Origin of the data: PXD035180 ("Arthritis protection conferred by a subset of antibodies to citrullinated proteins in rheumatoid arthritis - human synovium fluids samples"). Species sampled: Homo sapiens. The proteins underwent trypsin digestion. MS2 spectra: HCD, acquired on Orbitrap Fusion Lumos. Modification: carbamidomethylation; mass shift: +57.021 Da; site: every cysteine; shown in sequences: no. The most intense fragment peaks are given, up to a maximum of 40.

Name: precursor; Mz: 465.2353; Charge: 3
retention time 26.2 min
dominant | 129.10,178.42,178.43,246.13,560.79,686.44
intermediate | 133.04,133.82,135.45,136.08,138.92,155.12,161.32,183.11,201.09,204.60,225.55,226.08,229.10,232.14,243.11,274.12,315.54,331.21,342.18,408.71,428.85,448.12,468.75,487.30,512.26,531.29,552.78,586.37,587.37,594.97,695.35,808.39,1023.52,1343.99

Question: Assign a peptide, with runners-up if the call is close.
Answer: CLPSKNYAEVGR
Posterior probability: 0.99

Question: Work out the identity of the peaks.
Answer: 232.14 (y2 +GR), 331.21 (y3 +V), 531.29 (y5 +AE), 808.39 (y7 +NY), 468.75 (y8++ +K), 1023.52 (y9 +S), 512.26 (y9++), 560.79 (y10++ +P), 274.12 (b2 +CL), 133.04 (a1), 246.13 (a2), 201.09 (internal-AE), 136.08 (Imm-Y)

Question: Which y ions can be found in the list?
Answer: y2, y3, y5, y7, y8, y9 and y10.

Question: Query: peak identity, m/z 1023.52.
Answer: m/z 1023.52 is assigned as y9, that is, the last 9 residues (SKNYAEVGR), charge 1+.

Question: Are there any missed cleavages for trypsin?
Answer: 1 (after K5).